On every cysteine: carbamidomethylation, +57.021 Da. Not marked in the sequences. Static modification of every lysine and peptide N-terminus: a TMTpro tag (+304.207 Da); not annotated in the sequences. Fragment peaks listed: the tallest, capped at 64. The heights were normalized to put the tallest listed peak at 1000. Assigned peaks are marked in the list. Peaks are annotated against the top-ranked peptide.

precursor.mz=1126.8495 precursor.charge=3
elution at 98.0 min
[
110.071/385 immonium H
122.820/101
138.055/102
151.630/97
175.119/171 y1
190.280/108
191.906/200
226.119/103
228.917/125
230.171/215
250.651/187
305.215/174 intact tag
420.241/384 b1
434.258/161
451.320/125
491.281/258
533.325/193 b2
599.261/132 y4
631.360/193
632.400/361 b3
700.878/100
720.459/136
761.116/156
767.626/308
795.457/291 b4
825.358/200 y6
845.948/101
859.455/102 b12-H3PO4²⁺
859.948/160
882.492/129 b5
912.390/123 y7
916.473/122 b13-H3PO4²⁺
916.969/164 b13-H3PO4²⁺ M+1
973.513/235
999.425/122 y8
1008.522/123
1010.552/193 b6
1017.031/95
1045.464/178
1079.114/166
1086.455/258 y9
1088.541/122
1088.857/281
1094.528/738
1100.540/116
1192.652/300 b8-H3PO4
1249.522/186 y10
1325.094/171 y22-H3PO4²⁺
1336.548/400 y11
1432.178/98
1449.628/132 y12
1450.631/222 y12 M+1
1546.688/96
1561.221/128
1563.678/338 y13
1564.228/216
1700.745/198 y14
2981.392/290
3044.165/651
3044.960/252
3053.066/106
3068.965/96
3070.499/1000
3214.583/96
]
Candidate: DLVYSQLS(ph)PQYHNLSYSSSPEYTCR - 0.99
Modified residues: phosphorylation on S8; Precursor mass error: +0.9 ppm; Explained intensity: 40%; Backbone bonds with an ion: 17 of 24; Source protein: Protein ELFN1 (Elfn1, Q8C8T7); Species: Mus musculus; Residues the ladder does not order: L7-Y11, P20-E21, Y22-C24

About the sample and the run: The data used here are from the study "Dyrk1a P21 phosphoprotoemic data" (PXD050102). Biological source: Mus musculus. Conditions of this sample: material: whole brain; time: postnatal day 21; extract: phosphopeptide immunoaffinity enrichment. The peptides result from digestion with trypsin. MS/MS on Orbitrap Fusion, fragmentation by HCD.